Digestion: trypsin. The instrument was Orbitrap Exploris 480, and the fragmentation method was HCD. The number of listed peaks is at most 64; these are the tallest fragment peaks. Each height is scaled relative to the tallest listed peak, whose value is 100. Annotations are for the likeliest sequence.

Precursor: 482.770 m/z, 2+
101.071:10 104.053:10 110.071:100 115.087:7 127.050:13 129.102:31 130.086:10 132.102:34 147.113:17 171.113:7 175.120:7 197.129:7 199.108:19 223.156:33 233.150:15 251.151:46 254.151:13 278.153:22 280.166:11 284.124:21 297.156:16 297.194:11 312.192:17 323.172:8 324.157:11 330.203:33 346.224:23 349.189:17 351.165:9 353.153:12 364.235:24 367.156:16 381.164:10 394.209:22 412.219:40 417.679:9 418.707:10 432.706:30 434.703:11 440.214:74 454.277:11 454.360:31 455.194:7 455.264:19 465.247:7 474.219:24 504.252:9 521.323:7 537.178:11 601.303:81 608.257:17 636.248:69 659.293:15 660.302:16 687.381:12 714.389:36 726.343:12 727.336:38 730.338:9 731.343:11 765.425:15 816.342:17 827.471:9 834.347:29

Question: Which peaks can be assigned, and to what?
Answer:
ion	m/z
y1	147.113
y2	278.153
y4	504.252
y5	601.303
y6	714.389
y7	827.471
b2	251.151
b3	364.235
b6	687.381
y1-H2O	129.102
y1-NH3	130.086
b3-H2O	346.224
a2	223.156
PPE internal	324.157
PPEM internal	455.194
M immonium	104.053
H immonium	110.071

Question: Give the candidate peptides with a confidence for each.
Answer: {"HLIPPEMK": "99%"}